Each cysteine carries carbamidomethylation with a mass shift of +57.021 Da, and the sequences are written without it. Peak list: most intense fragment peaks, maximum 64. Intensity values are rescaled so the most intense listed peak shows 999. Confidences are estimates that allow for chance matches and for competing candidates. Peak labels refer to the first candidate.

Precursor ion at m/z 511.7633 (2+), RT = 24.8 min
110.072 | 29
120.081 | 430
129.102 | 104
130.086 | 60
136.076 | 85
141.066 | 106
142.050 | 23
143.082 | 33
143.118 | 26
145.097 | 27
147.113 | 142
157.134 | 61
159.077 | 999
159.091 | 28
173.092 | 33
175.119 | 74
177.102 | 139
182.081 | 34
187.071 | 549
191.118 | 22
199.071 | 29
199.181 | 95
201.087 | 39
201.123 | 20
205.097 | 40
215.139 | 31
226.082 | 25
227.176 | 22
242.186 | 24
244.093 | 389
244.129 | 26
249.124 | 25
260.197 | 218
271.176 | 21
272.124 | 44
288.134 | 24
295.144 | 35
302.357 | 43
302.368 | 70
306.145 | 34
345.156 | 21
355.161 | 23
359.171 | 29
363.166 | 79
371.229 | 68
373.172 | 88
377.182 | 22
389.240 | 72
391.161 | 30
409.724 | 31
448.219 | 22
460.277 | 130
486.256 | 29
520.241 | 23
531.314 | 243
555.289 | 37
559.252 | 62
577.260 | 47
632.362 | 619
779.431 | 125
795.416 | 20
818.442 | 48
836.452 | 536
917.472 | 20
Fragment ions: 147.113 [y1 +K], 260.197 [y2 +L], 389.240 [y3 +E], 460.277 [y4 +A], 531.314 [y5 +A], 632.362 [y6 +T], 779.431 [y7 +F], 836.452 [y8 +G], 187.071 [b2 +DA], 244.093 [b3 +G], 391.161 [b4 +F], 129.102 [y1-H2O], 130.086 [y1-NH3], 242.186 [y2-H2O], 371.229 [y3-H2O], 818.442 [y8-H2O], 409.724 [y8-H2O++], 226.082 [b3-H2O], 159.077 [a2], 363.166 [a4], 143.082 [internal-AA], 145.097 [internal-TA-CO], 173.092 [internal-TA], 177.102 [internal-GF-CO], 201.087 [internal-AE], 205.097 [internal-GF], 244.129 [internal-TAA], 249.124 [internal-FT], 272.124 [internal-AAE], 288.134 [internal-GFT-H2O], 306.145 [internal-GFT], 373.172 [internal-TAAE], 377.182 [internal-AGFT], 120.081 [immonium F]
Candidate: DAGFTAAELK (confidence 99%)
Modified residues: none | Formula: C45H71N11O16 | Calculated monoisotopic mass: 1021.5080 Da | Backbone bonds with an ion: 8 of 9 | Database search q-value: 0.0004 | Measured neutral mass: 1021.512 Da | Order not fixed by the main ion series: D1-A2

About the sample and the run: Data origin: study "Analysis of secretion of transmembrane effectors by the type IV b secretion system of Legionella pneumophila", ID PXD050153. Species of origin: Legionella pneumophila. Protease: trypsin. Instrument: Q Exactive; fragmentation: HCD.